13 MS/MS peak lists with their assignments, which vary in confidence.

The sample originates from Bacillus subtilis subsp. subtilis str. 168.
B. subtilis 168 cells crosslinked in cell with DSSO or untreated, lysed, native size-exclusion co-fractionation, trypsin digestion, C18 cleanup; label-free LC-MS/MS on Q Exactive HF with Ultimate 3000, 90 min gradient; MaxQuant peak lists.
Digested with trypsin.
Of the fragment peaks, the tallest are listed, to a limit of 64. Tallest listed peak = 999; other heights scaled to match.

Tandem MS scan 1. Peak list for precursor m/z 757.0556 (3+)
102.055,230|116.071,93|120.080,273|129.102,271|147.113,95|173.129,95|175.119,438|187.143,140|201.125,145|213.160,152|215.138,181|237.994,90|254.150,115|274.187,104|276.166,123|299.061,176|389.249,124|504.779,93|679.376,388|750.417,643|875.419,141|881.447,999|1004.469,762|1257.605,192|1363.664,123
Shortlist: {"DFRELVDEVATLMAFE(me)ITR": "tentative, 40%"}
Marked peaks:
ion	m/z
Imm-E	102.06
Imm-F	120.08
y1	175.12
int(TL-CO)	187.14
int(LV)	213.16
int(TL)	215.14
y2	276.17
y3	389.25
y5	679.38
y6	750.42
b7	875.42
y7	881.45
b8	1004.47
b11-H2O	1257.61

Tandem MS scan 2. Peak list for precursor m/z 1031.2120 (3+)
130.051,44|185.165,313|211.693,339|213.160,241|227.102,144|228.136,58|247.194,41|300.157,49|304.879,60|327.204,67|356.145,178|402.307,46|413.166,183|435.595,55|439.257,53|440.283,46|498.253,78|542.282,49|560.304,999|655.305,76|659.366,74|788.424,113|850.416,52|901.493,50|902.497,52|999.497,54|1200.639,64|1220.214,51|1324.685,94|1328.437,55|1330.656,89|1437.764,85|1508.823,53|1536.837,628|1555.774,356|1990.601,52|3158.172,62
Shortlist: {"LVLNVGYSH(ox)PVEIVPEEGIEIEVPSQTK": "doubtful, 20%", "LVLNVGYSHP(ox)VEIVPEEGIEIEVPSQTK": "doubtful, 15%"}
The fragments leave the site open.
Marked peaks (best match):
ion	m/z
a2	185.17
b2	213.16
int(PE)	227.10
int(PEE)	356.15
int(PEEG)	413.17
b4	440.28
y5-H2O	542.28
y5	560.30
y6	659.37
y8	901.49
y8 iso1	902.50
y11	1200.64
b12	1324.69
b13	1437.76
b14	1536.84
y14	1555.77

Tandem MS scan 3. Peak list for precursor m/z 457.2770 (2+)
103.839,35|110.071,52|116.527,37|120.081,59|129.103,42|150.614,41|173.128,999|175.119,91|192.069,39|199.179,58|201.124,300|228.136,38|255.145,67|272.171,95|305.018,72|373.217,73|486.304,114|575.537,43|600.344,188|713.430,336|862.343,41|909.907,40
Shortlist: {"SILNLTPR": "confident, 99%"}
Explained intensity: 80% | Peptide ends: one end was not made by the enzyme
Marked peaks:
ion	m/z
a2	173.13
y1	175.12
b2	201.12
int(LN)	228.14
y2-NH3	255.15
y2	272.17
y3	373.22
y4	486.30
y5	600.34
y6	713.43

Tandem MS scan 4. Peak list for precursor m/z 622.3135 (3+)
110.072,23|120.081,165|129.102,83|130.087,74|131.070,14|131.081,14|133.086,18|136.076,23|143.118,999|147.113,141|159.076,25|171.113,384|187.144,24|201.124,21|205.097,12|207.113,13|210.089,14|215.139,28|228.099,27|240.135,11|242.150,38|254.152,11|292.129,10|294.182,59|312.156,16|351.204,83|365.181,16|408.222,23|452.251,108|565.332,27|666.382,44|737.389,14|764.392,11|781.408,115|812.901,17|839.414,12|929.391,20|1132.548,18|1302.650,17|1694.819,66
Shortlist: {"AVASSFGLDTIDTLTGFK + a sodium ion in place of a proton (+21.982 Da) (site open)": "fairly confident, 90%"}
Marked peaks:
ion	m/z
Imm-F	120.08
y1-H2O	129.10
y1-NH3	130.09
int(AS-CO)	131.08
a2	143.12
y1	147.11
int(AS)	159.08
b2	171.11
int(TI-CO)	187.14
int(FG)	205.10
int(TI)	215.14
b3	242.15
int(SFG)	292.13
y2	294.18
y3	351.20
y4	452.25
y5	565.33
y6	666.38
y7-NH3	764.39
y7	781.41
y16-NH3++	839.41
y10	1132.55
y12	1302.65
y16	1694.82

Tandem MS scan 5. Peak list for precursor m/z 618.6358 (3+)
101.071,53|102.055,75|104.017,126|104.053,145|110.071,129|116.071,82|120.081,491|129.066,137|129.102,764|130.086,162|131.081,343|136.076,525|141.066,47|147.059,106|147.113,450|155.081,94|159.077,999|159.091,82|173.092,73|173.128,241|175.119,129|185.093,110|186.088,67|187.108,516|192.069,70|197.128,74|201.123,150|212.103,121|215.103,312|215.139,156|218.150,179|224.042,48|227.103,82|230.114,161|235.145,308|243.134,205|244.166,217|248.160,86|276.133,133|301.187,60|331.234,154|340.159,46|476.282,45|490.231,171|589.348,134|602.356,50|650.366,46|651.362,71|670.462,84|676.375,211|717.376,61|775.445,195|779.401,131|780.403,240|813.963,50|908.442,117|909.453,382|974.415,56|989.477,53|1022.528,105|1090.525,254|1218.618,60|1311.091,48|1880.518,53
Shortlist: {"TGAGAFMKTE(me)EDAAELAK": "tentative, 45%", "TGAGAFMKTEE(me)DAAELAK": "tentative, 45%"}
The fragments leave the site open.
Marked peaks (best match):
ion	m/z
Imm-E	102.06
Imm-M	104.05
Imm-F	120.08
y1-H2O	129.10
y1-NH3	130.09
a2	131.08
b2-H2O	141.07
y1	147.11
b2	159.08
int(GAG)	186.09
y2-NH3	201.12
b3-H2O	212.10
y2	218.15
b3	230.11
int(GAF)	276.13
y3	331.23
b5-H2O	340.16
y6	602.36
y7	717.38
y9	989.48
y10	1090.53
y11	1218.62

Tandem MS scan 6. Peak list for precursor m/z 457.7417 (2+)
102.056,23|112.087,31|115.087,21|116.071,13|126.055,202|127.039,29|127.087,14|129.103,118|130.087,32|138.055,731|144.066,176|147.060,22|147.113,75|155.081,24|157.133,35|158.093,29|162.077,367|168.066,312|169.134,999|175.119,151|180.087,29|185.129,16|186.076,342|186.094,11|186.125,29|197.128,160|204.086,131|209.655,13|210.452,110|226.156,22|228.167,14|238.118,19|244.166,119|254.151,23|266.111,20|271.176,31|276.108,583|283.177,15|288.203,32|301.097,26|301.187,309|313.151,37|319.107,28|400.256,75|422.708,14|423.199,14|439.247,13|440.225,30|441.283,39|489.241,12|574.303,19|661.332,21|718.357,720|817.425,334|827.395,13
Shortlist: {"PVGSC[+71.0371]VGPK": "fairly confident, 90%"}
Marked peaks:
ion	m/z
int(GP-CO)	127.09
y1-H2O	129.10
y1-NH3	130.09
y1	147.11
int(GP)	155.08
a2	169.13
b2	197.13
a3	226.16
y2	244.17
b3	254.15
y3-H2O	283.18
int(GSC[+71.0371]-H2O)	301.10
y3	301.19
int(GSC[+71.0371])	319.11
y4	400.26
y5	574.30
y6	661.33
y7	718.36
y8	817.43

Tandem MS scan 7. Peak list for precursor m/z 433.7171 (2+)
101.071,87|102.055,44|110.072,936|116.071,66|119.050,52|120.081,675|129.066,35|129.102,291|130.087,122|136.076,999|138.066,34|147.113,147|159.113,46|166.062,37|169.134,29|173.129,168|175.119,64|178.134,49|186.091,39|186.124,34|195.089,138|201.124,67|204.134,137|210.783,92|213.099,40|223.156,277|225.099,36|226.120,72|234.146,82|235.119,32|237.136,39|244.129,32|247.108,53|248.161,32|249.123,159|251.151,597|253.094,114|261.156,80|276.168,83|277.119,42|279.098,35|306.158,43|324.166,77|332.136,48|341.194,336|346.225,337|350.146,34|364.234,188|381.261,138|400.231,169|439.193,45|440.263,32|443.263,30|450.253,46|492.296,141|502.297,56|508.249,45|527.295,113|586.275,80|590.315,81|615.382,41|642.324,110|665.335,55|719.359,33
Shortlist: {"FEESINK": "leaning, 70%"}
Marked peaks:
ion	m/z
Imm-E	102.06
Imm-F	120.08
y1-H2O	129.10
y1-NH3	130.09
y1	147.11
y2-NH3	244.13
a2	249.12
y2	261.16
b2	277.12
y4-H2O	443.26
y5	590.32
y6	719.36

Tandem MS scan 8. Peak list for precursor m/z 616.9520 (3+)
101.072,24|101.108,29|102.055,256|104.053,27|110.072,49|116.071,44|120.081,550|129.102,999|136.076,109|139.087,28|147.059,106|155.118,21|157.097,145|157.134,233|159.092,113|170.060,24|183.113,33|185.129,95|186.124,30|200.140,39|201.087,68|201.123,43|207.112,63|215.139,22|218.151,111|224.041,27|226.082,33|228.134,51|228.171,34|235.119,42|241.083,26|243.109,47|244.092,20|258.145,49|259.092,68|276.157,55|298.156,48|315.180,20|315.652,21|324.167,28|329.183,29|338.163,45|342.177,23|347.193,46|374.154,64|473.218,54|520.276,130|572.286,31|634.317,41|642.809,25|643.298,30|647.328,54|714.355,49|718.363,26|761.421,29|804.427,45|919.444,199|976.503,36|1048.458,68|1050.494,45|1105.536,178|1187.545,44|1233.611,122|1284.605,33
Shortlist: unidentified

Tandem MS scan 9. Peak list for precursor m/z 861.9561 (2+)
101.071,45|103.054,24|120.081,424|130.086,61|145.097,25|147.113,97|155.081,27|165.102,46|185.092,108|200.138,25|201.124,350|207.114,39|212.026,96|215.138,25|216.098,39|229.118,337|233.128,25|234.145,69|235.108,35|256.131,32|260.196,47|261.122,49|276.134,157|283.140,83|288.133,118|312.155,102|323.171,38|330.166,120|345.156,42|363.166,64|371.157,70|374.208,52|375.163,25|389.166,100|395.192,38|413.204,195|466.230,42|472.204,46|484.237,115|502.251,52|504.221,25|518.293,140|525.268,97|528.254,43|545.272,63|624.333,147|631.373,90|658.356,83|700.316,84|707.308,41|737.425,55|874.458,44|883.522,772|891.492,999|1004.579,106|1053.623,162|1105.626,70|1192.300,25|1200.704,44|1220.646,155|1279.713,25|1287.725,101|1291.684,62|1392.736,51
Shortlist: {"DLTTADTIPYLGNISK selected as M+1": "confident, 99%"}
Explained intensity: 53%
Marked peaks:
ion	m/z
y1-NH3	130.09
y1	147.11
a2	201.12
int(LT)	215.14
b2	229.12
int(PY-CO)	233.13
y2	234.15
int(PY)	261.12
b3-H2O	312.16
b3	330.17
int(IPY)	374.21
int(TTAD)	389.17
b4-H2O	413.20
b5-H2O	484.24
b5	502.25
y5	518.29
int(PYLGN)	545.27
y6	631.37
int(PYLGNI)	658.36
b7-H2O	700.32
y8-NH3	874.46
y8	891.49
y9	1004.58
y10	1105.63
y11	1220.65
y12	1291.68
y13	1392.74

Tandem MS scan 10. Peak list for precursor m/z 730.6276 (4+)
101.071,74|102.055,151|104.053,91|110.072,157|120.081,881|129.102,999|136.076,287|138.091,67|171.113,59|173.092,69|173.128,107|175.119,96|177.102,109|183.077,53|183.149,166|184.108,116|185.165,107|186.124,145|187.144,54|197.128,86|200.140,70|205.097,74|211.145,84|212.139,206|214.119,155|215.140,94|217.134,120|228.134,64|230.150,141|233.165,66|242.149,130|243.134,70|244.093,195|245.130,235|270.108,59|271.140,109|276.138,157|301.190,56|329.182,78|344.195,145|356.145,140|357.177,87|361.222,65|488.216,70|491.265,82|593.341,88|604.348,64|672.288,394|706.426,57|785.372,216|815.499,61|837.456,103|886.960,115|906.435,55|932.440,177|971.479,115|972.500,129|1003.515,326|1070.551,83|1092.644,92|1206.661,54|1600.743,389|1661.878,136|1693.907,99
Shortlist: {"M[+15.9949]KPFVFITKPIPEEIEAFIGEHC[+71.0371]R selected as M+1": "fairly confident, 90%"}
Marked peaks:
ion	m/z
Imm-E	102.06
Imm-M	104.05
Imm-H	110.07
Imm-F	120.08
y1	175.12
b2-CH4SO	212.14
b2	276.14
int(PFV)	344.20
int(PEE)	356.15
int(PFVF)	491.27
int(PFVFI)	604.35
y5	672.29
y6	785.37
b14++	837.46
y7	932.44
y13	1600.74

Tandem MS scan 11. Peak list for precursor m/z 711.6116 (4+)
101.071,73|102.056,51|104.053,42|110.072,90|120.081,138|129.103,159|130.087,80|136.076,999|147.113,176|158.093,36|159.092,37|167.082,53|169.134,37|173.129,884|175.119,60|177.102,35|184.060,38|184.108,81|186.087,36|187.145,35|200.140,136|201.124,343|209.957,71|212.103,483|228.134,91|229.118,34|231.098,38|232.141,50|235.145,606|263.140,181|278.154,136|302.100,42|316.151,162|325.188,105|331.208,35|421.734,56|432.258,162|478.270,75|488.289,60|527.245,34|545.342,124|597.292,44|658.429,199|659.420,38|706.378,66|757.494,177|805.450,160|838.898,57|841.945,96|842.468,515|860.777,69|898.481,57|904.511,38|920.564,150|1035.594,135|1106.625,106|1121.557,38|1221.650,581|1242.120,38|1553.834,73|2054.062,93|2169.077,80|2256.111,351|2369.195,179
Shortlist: {"VYPNLSDEEIEEVRQHVVLDTVMK selected as M+1": "confident, 98%"}
Explained intensity: 45%
Marked peaks:
ion	m/z
Imm-Q	101.07
Imm-E	102.06
Imm-M	104.05
Imm-H	110.07
y1-H2O	129.10
y1-NH3	130.09
Imm-Y	136.08
y1	147.11
a2	235.15
b2	263.14
y2	278.15
int(LSD)	316.15
int(PNL)	325.19
y4	478.27
int(PNLSD)	527.25
y6	706.38
y7	805.45
y14++	841.95
y22+++	860.78
y15++	898.48
y8	904.51
y21++	1242.12
y13	1553.83
y17	2054.06
y18	2169.08
y19	2256.11
y20	2369.20

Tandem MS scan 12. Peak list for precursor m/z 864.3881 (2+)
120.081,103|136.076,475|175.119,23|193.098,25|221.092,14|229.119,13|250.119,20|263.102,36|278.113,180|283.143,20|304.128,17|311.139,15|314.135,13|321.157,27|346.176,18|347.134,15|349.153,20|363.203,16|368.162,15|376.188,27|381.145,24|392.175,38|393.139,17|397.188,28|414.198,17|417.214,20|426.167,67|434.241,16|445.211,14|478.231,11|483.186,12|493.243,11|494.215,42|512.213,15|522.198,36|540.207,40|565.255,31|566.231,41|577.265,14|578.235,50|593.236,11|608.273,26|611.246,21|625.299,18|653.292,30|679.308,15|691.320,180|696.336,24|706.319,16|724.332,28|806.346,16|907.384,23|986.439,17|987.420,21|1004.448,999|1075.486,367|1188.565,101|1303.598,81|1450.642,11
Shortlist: {"GGYFDLAPTDLGENCR": "fairly confident, 90%"}
Marked peaks:
ion	m/z
Imm-F	120.08
Imm-Y	136.08
y1	175.12
int(GY-CO)	193.10
int(GY)	221.09
int(DL)	229.12
a3	250.12
int(FD)	263.10
b3	278.11
int(YF-CO)	283.14
int(YF)	311.14
int(PTD)	314.14
int(GYF)	368.16
int(FDL)	376.19
y3	392.18
int(LGEN)	414.20
int(YFD)	426.17
int(GYFD)	483.19
y9-NH3++	494.22
a5	512.21
b5-H2O	522.20
b5	540.21
y5	578.24
a6	625.30
b6	653.29
y6	691.32
a7	696.34
b7-H2O	706.32
b7	724.33
y7	806.35
y8	907.38
y9-H2O	986.44
y9-NH3	987.42
y9	1004.45
y10	1075.49
y11	1188.57
y12	1303.60
b14	1450.64

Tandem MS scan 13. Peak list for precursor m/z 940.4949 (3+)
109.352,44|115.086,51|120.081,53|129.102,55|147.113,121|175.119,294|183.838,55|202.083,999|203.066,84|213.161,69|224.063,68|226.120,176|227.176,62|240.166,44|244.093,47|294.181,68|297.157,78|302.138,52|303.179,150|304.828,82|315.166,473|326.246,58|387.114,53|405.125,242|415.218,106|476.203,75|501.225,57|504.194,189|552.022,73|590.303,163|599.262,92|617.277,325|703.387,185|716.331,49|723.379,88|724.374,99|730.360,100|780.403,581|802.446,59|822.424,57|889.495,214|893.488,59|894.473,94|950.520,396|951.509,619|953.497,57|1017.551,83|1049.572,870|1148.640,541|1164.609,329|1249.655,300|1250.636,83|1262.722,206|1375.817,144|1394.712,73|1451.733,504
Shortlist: {"QM(ox)VQNIEVIRFANAIFEPLWTNR(me)": "doubtful, 25%"}
Marked peaks:
ion	m/z
Imm-F	120.08
y2	303.18
y4	590.30
b5-H2O	599.26
b5	617.28
y5	703.39
b12++	723.38
b6	730.36
b13++	780.40
b8-CH4SO	894.47
b21-NH3++	1250.64